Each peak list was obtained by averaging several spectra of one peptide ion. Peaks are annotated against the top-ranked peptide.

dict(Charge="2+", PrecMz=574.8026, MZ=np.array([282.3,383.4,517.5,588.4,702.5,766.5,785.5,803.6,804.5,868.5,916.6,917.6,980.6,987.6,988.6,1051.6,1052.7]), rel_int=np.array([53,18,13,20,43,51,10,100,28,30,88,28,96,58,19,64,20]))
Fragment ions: 282.3 b3, 383.4 b4, 517.5 y10-H2O²⁺, 766.5 y7, 980.6 y9, 1051.6 y10, 1052.7 y10+i
Putative IDs:
* PALTNM[Oxidation]VSATK (90%)
Mods: oxidation on M6 | Molecular formula: C48H85N13O17S | Cleavages seen: 4 of 10

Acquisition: Sampled organism(s): Zea mays. Ions fragmented via HCD. Low-resolution MS/MS; allow 0.5 m/z on fragment masses.